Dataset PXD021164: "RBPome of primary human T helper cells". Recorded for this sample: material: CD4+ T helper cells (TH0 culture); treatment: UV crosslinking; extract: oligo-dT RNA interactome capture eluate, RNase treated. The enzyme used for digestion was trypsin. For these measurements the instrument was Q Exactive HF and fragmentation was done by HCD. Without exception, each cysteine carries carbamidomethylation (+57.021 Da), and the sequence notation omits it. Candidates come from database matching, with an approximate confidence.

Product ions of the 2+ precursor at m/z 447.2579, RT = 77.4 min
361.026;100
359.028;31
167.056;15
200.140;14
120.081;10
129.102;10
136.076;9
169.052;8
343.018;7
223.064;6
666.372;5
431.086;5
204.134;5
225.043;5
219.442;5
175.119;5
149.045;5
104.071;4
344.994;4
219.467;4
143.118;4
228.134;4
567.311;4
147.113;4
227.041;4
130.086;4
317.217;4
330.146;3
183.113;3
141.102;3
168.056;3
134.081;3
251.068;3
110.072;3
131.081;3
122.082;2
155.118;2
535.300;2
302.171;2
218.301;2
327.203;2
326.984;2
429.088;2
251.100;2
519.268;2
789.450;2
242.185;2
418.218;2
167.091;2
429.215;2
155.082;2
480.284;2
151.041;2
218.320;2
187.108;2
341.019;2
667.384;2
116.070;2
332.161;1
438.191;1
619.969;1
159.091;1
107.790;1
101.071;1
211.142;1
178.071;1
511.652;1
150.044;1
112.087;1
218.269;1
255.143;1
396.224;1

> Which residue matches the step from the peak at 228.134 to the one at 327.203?
Gap 99.069: valine (V), residue mass 99.068.

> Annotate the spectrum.
200.140 (a(2)), 129.102 (y(1)-18), 136.076 (imm. Y), 204.134 (y(2)), 228.134 (b(2)), 567.311 (y(5)), 147.113 (y(1)), 130.086 (y(1)-17), 327.203 (b(3)), 480.284 (y(4)), 187.108 (y(2)-17), 101.071 (imm. Q), 396.224 (b(4)-18)

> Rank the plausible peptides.
VQVSLYGK - 0.95

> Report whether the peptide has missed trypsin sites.
Missed sites: 0.

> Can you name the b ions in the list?
b2 and b3.

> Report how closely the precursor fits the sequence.
The deviation from the calculated m/z of 447.2582 is -0.6 ppm.